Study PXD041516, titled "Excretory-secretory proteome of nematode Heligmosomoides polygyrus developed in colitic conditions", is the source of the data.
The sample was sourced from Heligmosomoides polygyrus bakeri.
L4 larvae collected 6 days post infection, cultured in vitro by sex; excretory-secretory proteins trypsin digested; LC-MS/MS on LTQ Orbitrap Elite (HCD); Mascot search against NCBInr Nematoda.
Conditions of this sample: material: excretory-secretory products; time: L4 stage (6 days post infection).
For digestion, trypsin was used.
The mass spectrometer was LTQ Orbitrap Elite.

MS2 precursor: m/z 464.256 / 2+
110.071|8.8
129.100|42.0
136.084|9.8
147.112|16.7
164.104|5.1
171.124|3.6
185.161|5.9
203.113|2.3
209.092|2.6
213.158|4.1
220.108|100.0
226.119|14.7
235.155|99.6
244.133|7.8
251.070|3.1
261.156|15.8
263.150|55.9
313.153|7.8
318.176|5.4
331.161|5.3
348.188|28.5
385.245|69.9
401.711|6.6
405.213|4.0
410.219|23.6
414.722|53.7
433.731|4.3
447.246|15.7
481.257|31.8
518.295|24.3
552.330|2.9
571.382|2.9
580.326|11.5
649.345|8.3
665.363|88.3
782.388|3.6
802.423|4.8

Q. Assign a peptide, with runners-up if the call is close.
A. (+26)-VHFAVSNK, probability 90%

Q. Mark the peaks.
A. imm(H) at 110.071, y1 at 147.112, a2 at 235.155, y2-NH3 at 244.133, y2 at 261.156, b2 at 263.150, y3-NH3 at 331.161, y3 at 348.188, y7^2 at 401.711, internal FAVS at 405.213, b3 at 410.219, b4 at 481.257, y5 at 518.295, a5 at 552.330, b5 at 580.326, b6-H2O at 649.345, y6 at 665.363, y7 at 802.423